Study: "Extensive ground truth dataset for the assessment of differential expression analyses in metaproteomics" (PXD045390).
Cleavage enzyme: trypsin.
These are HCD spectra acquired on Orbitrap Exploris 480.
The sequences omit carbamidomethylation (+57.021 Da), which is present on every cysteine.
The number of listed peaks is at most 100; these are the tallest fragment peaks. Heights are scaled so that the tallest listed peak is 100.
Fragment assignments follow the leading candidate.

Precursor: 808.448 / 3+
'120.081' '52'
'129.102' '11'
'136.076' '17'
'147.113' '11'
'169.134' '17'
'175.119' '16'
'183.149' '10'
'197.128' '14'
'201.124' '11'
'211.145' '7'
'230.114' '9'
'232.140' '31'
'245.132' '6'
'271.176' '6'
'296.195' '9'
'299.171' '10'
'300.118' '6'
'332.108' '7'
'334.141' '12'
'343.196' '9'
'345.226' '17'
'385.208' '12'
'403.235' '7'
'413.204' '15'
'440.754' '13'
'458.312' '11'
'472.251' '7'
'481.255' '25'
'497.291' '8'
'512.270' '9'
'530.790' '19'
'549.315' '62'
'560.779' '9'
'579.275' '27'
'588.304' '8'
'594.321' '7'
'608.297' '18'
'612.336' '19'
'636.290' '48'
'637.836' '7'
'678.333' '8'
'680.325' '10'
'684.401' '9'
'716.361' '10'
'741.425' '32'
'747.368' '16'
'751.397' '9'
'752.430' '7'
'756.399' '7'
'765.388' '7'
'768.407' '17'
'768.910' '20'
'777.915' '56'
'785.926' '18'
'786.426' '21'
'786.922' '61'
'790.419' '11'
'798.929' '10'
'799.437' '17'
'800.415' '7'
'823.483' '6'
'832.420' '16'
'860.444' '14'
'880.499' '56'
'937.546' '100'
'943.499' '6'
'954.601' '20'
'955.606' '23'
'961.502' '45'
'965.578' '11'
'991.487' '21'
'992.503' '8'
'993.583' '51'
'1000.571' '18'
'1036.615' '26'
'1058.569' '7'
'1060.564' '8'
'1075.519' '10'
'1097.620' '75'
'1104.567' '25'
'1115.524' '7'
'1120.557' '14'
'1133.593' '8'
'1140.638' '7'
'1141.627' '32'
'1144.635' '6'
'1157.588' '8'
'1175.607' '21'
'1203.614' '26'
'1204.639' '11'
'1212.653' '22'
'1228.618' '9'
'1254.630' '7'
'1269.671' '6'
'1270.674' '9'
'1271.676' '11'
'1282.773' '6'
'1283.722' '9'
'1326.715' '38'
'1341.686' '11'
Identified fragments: 1097.620 = y10+, 549.315 = y10++, 880.499 = b9+, 120.081 = immonium F, 993.583 = b10+, 1326.715 = b13+, 1212.653 = y11+, 1000.571 = y9+, 440.754 = b9++, 334.141 = internal-FAD, 147.113 = y1+, 129.102 = y1-H2O+, 790.419 = y7+, 299.171 = internal-NLA, 230.114 = internal-TAG, 343.196 = internal-TAGI, 497.291 = b10++, 403.235 = b8-H2O++, 752.430 = b7+, 1140.638 = b11+, 823.483 = b8+
Best hit: RPVNLATAGIFADPPLNTLDVTK
Estimated probability: 90%
Close rivals: none close
Theoretical neutral mass: 2422.3220 Da
Matched intensity: 28%
Cleavages seen: 10 of 22
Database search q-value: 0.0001
Order taken from the database: R1-T7, P15-L16, N17-T22